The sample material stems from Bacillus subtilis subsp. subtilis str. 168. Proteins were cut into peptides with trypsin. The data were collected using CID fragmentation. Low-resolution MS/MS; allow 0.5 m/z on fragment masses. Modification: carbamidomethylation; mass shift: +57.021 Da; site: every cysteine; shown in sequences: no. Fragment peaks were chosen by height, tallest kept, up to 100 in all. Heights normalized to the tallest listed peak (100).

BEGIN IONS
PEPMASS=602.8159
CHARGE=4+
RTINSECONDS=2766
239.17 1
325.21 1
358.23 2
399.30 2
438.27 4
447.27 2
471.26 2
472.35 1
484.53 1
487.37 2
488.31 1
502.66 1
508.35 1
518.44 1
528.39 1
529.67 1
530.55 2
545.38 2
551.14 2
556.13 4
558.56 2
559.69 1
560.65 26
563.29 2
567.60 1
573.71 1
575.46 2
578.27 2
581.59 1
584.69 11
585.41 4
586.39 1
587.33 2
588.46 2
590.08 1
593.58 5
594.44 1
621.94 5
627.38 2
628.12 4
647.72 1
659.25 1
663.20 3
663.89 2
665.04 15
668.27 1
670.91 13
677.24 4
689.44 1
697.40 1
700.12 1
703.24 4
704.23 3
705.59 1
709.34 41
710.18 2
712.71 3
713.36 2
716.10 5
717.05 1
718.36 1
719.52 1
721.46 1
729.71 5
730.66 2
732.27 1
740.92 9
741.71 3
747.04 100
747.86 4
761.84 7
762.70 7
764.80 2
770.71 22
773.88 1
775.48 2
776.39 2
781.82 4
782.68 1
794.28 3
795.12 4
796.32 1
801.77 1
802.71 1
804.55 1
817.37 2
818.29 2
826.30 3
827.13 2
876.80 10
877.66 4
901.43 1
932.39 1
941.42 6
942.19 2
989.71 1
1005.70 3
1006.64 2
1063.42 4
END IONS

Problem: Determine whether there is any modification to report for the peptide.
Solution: None.

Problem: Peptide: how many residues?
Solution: It contains 22 residues.

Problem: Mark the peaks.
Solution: 747.04: b14^2+ or y20^3+; 709.34: y19^3+; 770.71: y21^3+; 665.04: y18-18^3+ or y18-17^3+; 670.91: y18^3+; 584.69: y16^3+; 876.80: y16^2+; 740.92: y20-18^3+; 761.84: y14^2+; 1005.70: y18^2+; 578.27: b11^2+

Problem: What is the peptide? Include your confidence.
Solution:
1) VALDEETQGLVHISEVTHGFVK (99%)

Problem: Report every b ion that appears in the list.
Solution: b11.

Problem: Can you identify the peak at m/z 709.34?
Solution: The ion y19^3+ accounts for m/z 709.34: the last 19 residues (DEETQGLVHISEVTHGFVK), charge 3+.

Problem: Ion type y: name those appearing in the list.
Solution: y14, y16, y18, y19 and y21.

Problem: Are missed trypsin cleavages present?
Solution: No.